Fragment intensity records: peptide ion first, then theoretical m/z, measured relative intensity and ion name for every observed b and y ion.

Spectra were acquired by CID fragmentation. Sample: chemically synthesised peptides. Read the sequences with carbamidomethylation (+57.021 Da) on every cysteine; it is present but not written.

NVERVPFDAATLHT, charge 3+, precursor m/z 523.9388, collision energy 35
678.849 (100) <y12^2+>
514.762 (72) <b9^2+>
486.743 (38) <y9^2+>
471.256 (27) <y4>
542.293 (25) <y5>
728.357 (24) <y7>
728.383 (24) <y13^2+>
598.331 (21) <b5>
479.243 (19) <b8^2+>
614.328 (18) <y11^2+>
613.330 (16) <y6>
421.730 (13) <b7^2+>
725.875 (11) <b13^2+>
550.280 (11) <b10^2+>
499.262 (8) <b4>
348.195 (7) <b6^2+>
214.119 (7) <b2>
370.208 (6) <y3>
600.804 (5) <b11^2+>
842.452 (5) <b7>
536.277 (4) <y10^2+>
957.479 (3) <b8>
343.161 (3) <b3>
875.426 (3) <y8>
257.124 (3) <y2>
657.346 (3) <b12^2+>
364.682 (3) <y7^2+>
972.479 (3) <y9>
307.169 (2) <y6^2+>
299.669 (2) <b5^2+>
695.383 (1) <b6>
250.135 (1) <b4^2+>
271.650 (1) <y5^2+>
185.608 (1) <y3^2+>
236.132 (1) <y4^2+>
1028.516 (1) <b9>
1071.547 (1) <y10>
1099.553 (1) <b10>
1200.601 (1) <b11>
1227.648 (1) <y11>

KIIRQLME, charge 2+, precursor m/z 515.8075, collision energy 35
789.429 (100) <y6>
676.345 (43) <y5>
242.186 (25) <b2>
442.281 (23) <b7^2+>
355.270 (17) <b3>
883.555 (9) <b7>
902.513 (5) <y7>
451.760 (5) <y7^2+>
148.060 (3) <y1>
752.514 (3) <b6>
639.430 (2) <b5>
376.761 (2) <b6^2+>
279.101 (2) <y2>
392.185 (1) <y3>
320.219 (1) <b5^2+>
256.189 (1) <b4^2+>
511.371 (1) <b4>

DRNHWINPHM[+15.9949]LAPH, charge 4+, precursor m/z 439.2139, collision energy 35
411.206 (100) <y10^3+>
411.704 (100) <b6^2+>
523.237 (66) <b4>
523.266 (66) <y9^2+>
355.162 (28) <b5^2+>
409.703 (28) <y7^2+>
253.130 (26) <y2>
156.077 (26) <y1>
390.857 (23) <b9^3+>
501.242 (22) <b12^3+>
584.286 (21) <y5>
361.176 (20) <y6^2+>
616.306 (20) <y10^2+>
585.781 (18) <b9^2+>
517.252 (18) <b8^2+>
477.563 (18) <b11^3+>
466.724 (13) <y8^2+>
751.359 (13) <b12^2+>
468.725 (12) <b7^2+>
292.647 (12) <y5^2+>
262.122 (11) <b4^2+>
386.178 (10) <b3>
533.593 (10) <b13^3+>
324.167 (7) <y3>
272.135 (7) <b2>
721.345 (7) <y6>
494.907 (6) <y12^3+>
818.398 (6) <y7>
456.893 (4) <y11^3+>
659.299 (4) <b10^2+>
311.485 (2) <y8^3+>
349.180 (2) <y9^3+>
345.170 (2) <b8^3+>
273.471 (1) <y7^3+>
237.110 (1) <b5^3+>
932.441 (1) <y8>
936.443 (1) <b7>
709.316 (1) <b5>
822.401 (1) <b6>
219.129 (1) <y4^2+>
274.805 (1) <b6^3+>
1033.496 (1) <b8>
175.084 (1) <b4^3+>
127.068 (1) <y2^2+>
241.120 (1) <y6^3+>
136.571 (1) <b2^2+>

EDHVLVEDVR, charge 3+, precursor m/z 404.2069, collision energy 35
518.257 (100) <y4>
389.214 (55) <y3>
274.187 (32) <y2>
469.217 (19) <b8^2+>
347.182 (16) <b6^2+>
309.166 (14) <y5^2+>
259.632 (14) <y4^2+>
594.288 (12) <b5>
175.119 (11) <y1>
617.325 (10) <y5>
297.648 (9) <b5^2+>
693.357 (6) <b6>
411.703 (3) <b7^2+>
245.077 (3) <b2>
481.204 (2) <b4>
195.111 (2) <y3^2+>
365.708 (2) <y6^2+>
541.285 (1) <y9^2+>
483.772 (1) <y8^2+>
382.136 (1) <b3>
730.409 (1) <y6>
415.243 (1) <y7^2+>
822.399 (1) <b7>
937.426 (1) <b8>
241.106 (1) <b4^2+>
137.597 (1) <y2^2+>

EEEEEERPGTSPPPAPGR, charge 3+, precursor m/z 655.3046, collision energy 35
346.198 (100) <y7^2+>
594.336 (39) <y6>
691.389 (30) <y7>
517.178 (29) <b4>
517.275 (29) <y11^2+>
595.325 (27) <y12^2+>
637.263 (26) <b11^2+>
497.283 (25) <y5>
853.411 (22) <y16^2+>
724.368 (21) <y14^2+>
297.672 (17) <y6^2+>
788.889 (14) <y15^2+>
1273.518 (10) <b11>
389.714 (9) <y8^2+>
931.364 (7) <b7>
259.092 (6) <b2>
778.421 (6) <y8>
329.193 (5) <y3>
685.789 (4) <b12^2+>
388.135 (3) <b3>
646.220 (3) <b5>
249.145 (2) <y5^2+>
1033.542 (2) <y11>
734.315 (2) <b13^2+>
775.263 (2) <b6>
1186.486 (2) <b10>
895.397 (1) <b17^2+>
400.230 (1) <y4>
593.747 (1) <b10^2+>
818.360 (1) <b15^2+>
440.238 (1) <y9^2+>
936.490 (1) <y10>
468.749 (1) <y10^2+>
879.468 (1) <y9>
1085.438 (1) <b9>
514.712 (1) <b8^2+>
466.186 (1) <b7^2+>
1028.417 (1) <b8>
543.223 (1) <b9^2+>
866.887 (1) <b16^2+>
232.140 (1) <y2>
1370.571 (1) <b12>

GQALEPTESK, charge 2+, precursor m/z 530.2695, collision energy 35
874.452 (100) <y8>
690.330 (89) <y6>
561.288 (80) <y5>
803.415 (72) <y7>
499.251 (42) <b5>
257.124 (35) <b3>
370.208 (29) <b4>
186.087 (27) <b2>
826.394 (11) <b8>
234.145 (7) <y2>
464.235 (5) <y4>
437.729 (3) <y8^2+>
913.426 (2) <b9>
697.352 (2) <b7>
501.759 (2) <y9^2+>
363.187 (2) <y3>
596.304 (1) <b6>
402.211 (1) <y7^2+>
345.669 (1) <y6^2+>
281.148 (1) <y5^2+>

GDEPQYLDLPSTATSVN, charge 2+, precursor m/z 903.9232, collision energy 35
776.378 (100) <y8>
1031.468 (94) <b9>
803.357 (48) <b7>
1004.490 (40) <y10>
1117.573 (29) <y11>
690.273 (28) <b6>
889.463 (22) <y9>
918.384 (21) <b8>
1280.637 (5) <y12>
527.210 (4) <b5>
1505.748 (4) <y14>
1488.685 (3) <b14>
1387.638 (3) <b13>
1215.553 (2) <b11>
1316.600 (2) <b12>
592.294 (2) <y6>
420.209 (2) <y4>
679.326 (1) <y7>
302.098 (1) <b3>
1575.717 (1) <b15>
491.246 (1) <y5>
1128.521 (1) <b10>
399.151 (1) <b4>
319.161 (1) <y3>
1408.695 (1) <y13>

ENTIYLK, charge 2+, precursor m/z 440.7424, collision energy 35
423.260 (100) <y3>
260.197 (12) <y2>
536.344 (6) <y4>
637.392 (6) <y5>
147.113 (4) <y1>
376.221 (1) <y6^2+>
244.093 (1) <b2>
734.372 (1) <b6>
319.200 (1) <y5^2+>
621.288 (1) <b5>
458.225 (1) <b4>
751.435 (1) <y6>
345.140 (1) <b3>

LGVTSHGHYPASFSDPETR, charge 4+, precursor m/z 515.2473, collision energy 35
778.860 (100) <b15^2+>
502.262 (73) <y4>
251.635 (68) <y4^2+>
604.296 (34) <b12^2+>
595.320 (34) <b6>
677.831 (30) <b13^2+>
721.347 (19) <b14^2+>
617.289 (12) <y5>
560.780 (11) <b11^2+>
309.148 (11) <y5^2+>
704.321 (10) <y6>
488.557 (10) <y13^3+>
405.209 (9) <y3>
276.167 (8) <y2>
352.664 (7) <y6^2+>
476.735 (4) <b9^2+>
426.198 (4) <y7^2+>
551.927 (4) <b16^3+>
635.291 (3) <y11^2+>
403.200 (3) <b12^3+>
452.223 (2) <b13^3+>
203.108 (2) <y3^2+>
563.253 (2) <y15^3+>
648.966 (2) <y18^3+>
469.549 (2) <y12^3+>
469.714 (2) <y8^2+>
374.189 (2) <b11^3+>
703.820 (1) <y12^2+>
952.464 (1) <b9>
175.119 (1) <y1>
534.243 (1) <y14^3+>
458.261 (1) <b5>
171.113 (1) <b2>
350.510 (1) <b10^3+>
553.759 (1) <y10^2+>
395.204 (1) <b8^2+>
270.181 (1) <b3>
652.341 (1) <b7>
789.400 (1) <b8>
519.576 (1) <b15^3+>
525.262 (1) <b10^2+>
629.959 (1) <y17^3+>
851.389 (1) <y7>
371.229 (1) <b4>
891.908 (1) <b17^2+>
318.159 (1) <b9^3+>
298.164 (1) <b6^2+>
827.386 (1) <b16^2+>
938.421 (1) <y8>
800.861 (1) <y14^2+>
944.435 (1) <y17^2+>
1120.553 (1) <b11>
844.377 (1) <y15^2+>
1269.575 (1) <y11>
942.432 (1) <b18^2+>

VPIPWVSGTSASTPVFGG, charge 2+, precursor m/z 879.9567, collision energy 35
1283.663 (100) <b13>
476.250 (80) <y5>
1095.583 (43) <b11>
1479.784 (31) <b15>
692.413 (24) <b6>
1067.500 (22) <y12>
1182.615 (21) <b12>
577.298 (19) <y6>
664.330 (18) <y7>
822.399 (14) <y9>
937.514 (12) <b9>
280.129 (11) <y3>
735.367 (9) <y8>
1024.546 (9) <b10>
1449.701 (9) <y15>
1166.569 (8) <y13>
779.445 (8) <b7>
593.345 (7) <b5>
980.468 (6) <y11>
310.213 (6) <b3>
836.466 (5) <b8>
923.447 (2) <y10>
379.198 (1) <y4>
1352.648 (1) <y14>
407.265 (1) <b4>
1380.716 (1) <b14>

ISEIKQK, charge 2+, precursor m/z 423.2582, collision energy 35
366.716 (100) <y6^2+>
645.393 (80) <y5>
732.425 (76) <y6>
516.350 (39) <y4>
201.123 (26) <b2>
403.266 (16) <y3>
699.404 (13) <b6>
330.166 (10) <b3>
323.200 (10) <y5^2+>
275.171 (8) <y2>
443.250 (7) <b4>
147.113 (6) <y1>
571.345 (5) <b5>
286.176 (2) <b5^2+>
258.679 (2) <y4^2+>
350.205 (1) <b6^2+>

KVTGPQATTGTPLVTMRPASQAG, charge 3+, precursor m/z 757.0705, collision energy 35
870.477 (100) <b17^2+>
530.257 (28) <y6>
682.388 (24) <b7>
676.383 (19) <b14^2+>
918.446 (19) <y9>
726.906 (18) <b15^2+>
954.522 (16) <b19^2+>
1062.068 (15) <b21^2+>
614.329 (15) <y12^2+>
998.038 (14) <b20^2+>
686.358 (13) <y7>
783.436 (12) <b8>
1042.553 (11) <b11>
611.351 (9) <b6>
817.398 (9) <y8>
792.427 (9) <b16^2+>
693.364 (8) <y14^2+>
521.780 (6) <b11^2+>
626.848 (6) <b13^2+>
471.256 (6) <b10^2+>
1017.515 (5) <y10>
509.261 (3) <y10^2+>
1227.651 (3) <y12>
942.486 (2) <y19^2+>
1252.690 (2) <b13>
483.293 (2) <b5>
884.484 (2) <b9>
459.727 (2) <y9^2+>
794.412 (2) <y16^2+>
941.505 (2) <b10>
433.204 (2) <y5>
570.306 (2) <b12^2+>
362.167 (1) <y4>
1021.520 (1) <y21^2+>
386.240 (1) <b4>
1097.586 (1) <b22^2+>
1351.758 (1) <b14>
409.203 (1) <y8^2+>
1139.605 (1) <b12>
329.218 (1) <b3>
970.997 (1) <y20^2+>
1130.599 (1) <y11>
1385.721 (1) <y14>
275.135 (1) <y3>
228.171 (1) <b2>
242.150 (1) <b5^2+>
392.222 (1) <b8^2+>
306.179 (1) <b6^2+>
1452.806 (1) <b15>
1328.699 (1) <y13>
1486.768 (1) <y15>
1587.816 (1) <y16>